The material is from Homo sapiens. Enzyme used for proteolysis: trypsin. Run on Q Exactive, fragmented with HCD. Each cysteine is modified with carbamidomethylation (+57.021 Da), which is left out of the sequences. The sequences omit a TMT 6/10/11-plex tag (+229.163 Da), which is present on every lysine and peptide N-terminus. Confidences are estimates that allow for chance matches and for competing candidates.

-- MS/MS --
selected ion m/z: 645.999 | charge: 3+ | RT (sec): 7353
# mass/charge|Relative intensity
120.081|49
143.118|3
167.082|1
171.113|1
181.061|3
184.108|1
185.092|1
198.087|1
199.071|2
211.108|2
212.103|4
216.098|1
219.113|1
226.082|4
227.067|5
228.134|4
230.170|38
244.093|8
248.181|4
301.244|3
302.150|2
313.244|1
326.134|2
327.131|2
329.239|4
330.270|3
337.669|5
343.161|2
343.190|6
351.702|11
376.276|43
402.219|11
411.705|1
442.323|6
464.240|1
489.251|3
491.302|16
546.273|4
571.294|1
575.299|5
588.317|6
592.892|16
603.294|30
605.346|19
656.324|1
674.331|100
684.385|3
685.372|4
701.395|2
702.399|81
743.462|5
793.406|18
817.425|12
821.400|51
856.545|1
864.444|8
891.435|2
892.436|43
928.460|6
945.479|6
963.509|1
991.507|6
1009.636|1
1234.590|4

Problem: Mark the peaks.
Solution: {"120.08": "F immonium", "143.12": "AV-CO internal", "171.11": "AV internal", "184.11": "PN-CO internal", "212.10": "PN internal", "216.10": "QD-CO internal", "219.11": "AF internal", "228.13": "VQ internal", "230.17": "whole tag", "244.09": "QD internal", "327.13": "DPN internal", "343.16": "VQD internal", "343.19": "y4-NH3 2+", "351.70": "y4 2+", "376.28": "y1", "402.22": "b2", "464.24": "y6-H2O 2+", "489.25": "b3", "491.30": "y2", "546.27": "b4", "575.30": "a5", "588.32": "y3-NH3", "603.29": "b5", "605.35": "y3", "656.32": "b6-H2O", "674.33": "b6", "684.39": "y4-H2O", "685.37": "y4-NH3", "702.40": "y4", "793.41": "a7", "817.43": "y5", "821.40": "b7", "864.44": "a8", "892.44": "b8", "928.46": "y6-NH3", "945.48": "y6", "963.51": "a9", "991.51": "b9", "1234.59": "b11"}

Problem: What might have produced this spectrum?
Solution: GDSGGAFAVQDPNDK, very high

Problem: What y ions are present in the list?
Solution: y1, y2, y3, y4, y5 and y6.

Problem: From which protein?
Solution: Complement C1s subcomponent (C1S, P09871), residues 630 to 644.